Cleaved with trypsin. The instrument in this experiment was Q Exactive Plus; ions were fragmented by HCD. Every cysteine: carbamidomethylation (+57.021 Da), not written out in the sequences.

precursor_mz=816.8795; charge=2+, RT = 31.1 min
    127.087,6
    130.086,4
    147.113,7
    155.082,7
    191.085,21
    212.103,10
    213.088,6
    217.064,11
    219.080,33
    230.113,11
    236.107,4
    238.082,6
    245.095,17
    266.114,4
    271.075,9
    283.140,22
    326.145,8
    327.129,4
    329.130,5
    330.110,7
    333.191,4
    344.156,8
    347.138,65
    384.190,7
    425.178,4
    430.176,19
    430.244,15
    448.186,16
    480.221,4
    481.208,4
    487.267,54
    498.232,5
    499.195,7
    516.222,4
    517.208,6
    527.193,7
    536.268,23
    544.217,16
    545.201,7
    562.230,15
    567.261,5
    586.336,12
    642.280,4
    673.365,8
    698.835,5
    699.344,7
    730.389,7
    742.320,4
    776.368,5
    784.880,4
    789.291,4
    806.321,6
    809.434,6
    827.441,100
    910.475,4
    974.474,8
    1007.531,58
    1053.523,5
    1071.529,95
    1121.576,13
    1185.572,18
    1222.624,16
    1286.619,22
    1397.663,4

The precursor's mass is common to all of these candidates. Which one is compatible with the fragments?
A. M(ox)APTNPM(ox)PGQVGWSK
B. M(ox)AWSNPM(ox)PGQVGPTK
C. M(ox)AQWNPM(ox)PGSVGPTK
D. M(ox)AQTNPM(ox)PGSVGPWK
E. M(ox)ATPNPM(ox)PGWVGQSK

Pick D, M(ox)AQTNPM(ox)PGSVGPWK. Ion types: b and y; matched: 2 for A, 2 for B, 4 for C, 18 for D and 2 for E.

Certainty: 0.99
Ion assignments: y1 147.113, y2 333.191, y3 430.244, y4 487.267, y5 586.336, y6 673.365, y7 730.389, y8 827.441, y9 974.474, y10 1071.529, y10(2+) 536.268, y11 1185.572, y12 1286.619, b2 219.080, b3 347.138, b4 448.186, b5 562.230, b7 806.321, y1-17 130.086, y8-18 809.434, y9-64 910.475, y10-64 1007.531, y10-18 1053.523, y11-64 1121.576, y12-64 1222.624, y13-17 1397.663, y13-18(2+) 698.835, b2-64 155.082, b3-64 283.140, b3-18 329.130, b3-17 330.110, b4-64 384.190, b4-18 430.176, b5-64 498.232, b5-18 544.217, b5-17 545.201, b7-64 742.320, b7-17 789.291, a2 191.085, p-64(2+) 784.880, internal-NP 212.103, internal-QT 230.113, internal-PM(ox) 245.095, internal-QTN-18 326.145, internal-QTN 344.156